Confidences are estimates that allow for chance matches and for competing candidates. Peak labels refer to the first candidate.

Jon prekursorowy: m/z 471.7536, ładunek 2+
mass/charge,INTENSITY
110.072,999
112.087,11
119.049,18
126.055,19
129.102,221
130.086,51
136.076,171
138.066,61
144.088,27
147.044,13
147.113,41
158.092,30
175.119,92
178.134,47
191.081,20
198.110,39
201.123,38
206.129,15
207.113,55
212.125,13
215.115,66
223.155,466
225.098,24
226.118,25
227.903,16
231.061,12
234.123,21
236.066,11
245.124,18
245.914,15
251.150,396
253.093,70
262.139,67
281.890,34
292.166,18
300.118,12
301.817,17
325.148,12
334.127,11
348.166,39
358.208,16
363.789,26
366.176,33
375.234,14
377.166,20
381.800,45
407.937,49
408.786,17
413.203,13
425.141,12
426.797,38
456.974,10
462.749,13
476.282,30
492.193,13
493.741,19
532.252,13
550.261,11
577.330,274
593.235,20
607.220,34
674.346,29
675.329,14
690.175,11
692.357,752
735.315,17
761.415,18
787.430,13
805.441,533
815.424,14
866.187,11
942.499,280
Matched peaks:
* 110.072 = imm. H
* 112.087 = imm. R-NH3
* 158.092 = y1-NH3
* 175.119 = y1
* 201.123 = LS internal
* 223.155 = a2
* 245.124 = y2-NH3
* 251.150 = b2
* 348.166 = b3-H2O
* 358.208 = y3-NH3
* 366.176 = b3
* 375.234 = y3
* 462.749 = precursor-H2O++
* 476.282 = y4
* 550.261 = b5-H2O
* 577.330 = y5
* 674.346 = y6-H2O
* 675.329 = y6-NH3
* 692.357 = y6
* 787.430 = y7-H2O
* 805.441 = y7
* 942.499 = precursor
Best candidate: HLDTTLSR, near certain, 99%
Modified residues: none | Matched intensity: 71% | Bond coverage: 6 of 7 | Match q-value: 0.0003 | Protein: Chaperone protein DnaK2 (dnaK2, P22358) | Position in protein: 290-297 | Taxon: Synechocystis sp. | Neutral mass: 941.493 Da | Stretches of unproven order: L6-S7

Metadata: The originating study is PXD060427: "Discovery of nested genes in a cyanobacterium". Organism(s): Synechocystis sp. PCC 6803. The study combined ribosome profiling and deep proteomics to identify nested genes in the cyanobacterium Synechocystis sp. PCC 6803. FLAG-tagged proteins, including nested-gene products and their host-gene products, with sfGFP-FLAG as control, were expressed from a rhamnose-inducible plasmid and subjected to anti-FLAG co-immunoprecipitation in triplicate. Sample conditions: strain: PCC 6803; material: cells; genotype: wild type with plasmid pVZ322S expressing Slr1079-3xFLAG; treatment: bait: Slr1079-3xFLAG; time: 24 h after rhamnose induction; medium: CD medium (high-density cultivation); extract: anti-FLAG co-immunoprecipitation eluate. The sample was digested using trypsin. What were the spectra measured on? Q Exactive HF. Processing: isotope clusters collapsed and converted to charge 1; other peaks left as measured.